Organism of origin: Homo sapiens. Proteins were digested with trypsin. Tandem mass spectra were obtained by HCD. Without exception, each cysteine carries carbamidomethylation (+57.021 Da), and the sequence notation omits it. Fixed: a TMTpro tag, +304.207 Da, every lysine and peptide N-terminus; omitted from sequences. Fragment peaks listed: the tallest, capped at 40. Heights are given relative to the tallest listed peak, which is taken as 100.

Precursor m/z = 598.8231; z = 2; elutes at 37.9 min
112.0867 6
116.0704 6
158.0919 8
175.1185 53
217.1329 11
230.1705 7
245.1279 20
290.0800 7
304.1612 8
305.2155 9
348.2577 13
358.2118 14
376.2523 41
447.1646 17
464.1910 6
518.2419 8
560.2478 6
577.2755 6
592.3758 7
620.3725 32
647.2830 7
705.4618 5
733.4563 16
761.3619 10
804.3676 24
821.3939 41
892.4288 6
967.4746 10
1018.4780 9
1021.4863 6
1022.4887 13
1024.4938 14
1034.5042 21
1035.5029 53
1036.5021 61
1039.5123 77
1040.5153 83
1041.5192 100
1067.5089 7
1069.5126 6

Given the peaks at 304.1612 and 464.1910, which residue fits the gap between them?
Here the gap is 160.0298, a match for cysteine (C) with carbamidomethylation with its residue mass of 160.0306.

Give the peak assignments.
175.1185 (y1 +R) | 304.1612 (y2 +E) | 464.1910 (y3 +C) | 577.2755 (y4 +L) | 821.3939 (y6 +PF) | 376.2523 (b1 +A) | 620.3725 (b3 +PF) | 733.4563 (b4 +L) | 158.0919 (y1-NH3) | 447.1646 (y3-NH3) | 560.2478 (y4-NH3) | 804.3676 (y6-NH3) | 348.2577 (a1) | 592.3758 (a3) | 705.4618 (a4) | 358.2118 (internal PFL) | 518.2419 (internal PFLC) | 647.2830 (internal PFLCE) | 112.0867 (imm. R-NH3) | 305.2155 (cleaved tag)

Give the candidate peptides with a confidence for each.
APFLCER
Confidence: almost certain

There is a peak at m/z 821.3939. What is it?
Assignment for m/z 821.3939: y6, i.e. the last 6 residues (PFLCER), charge 1+.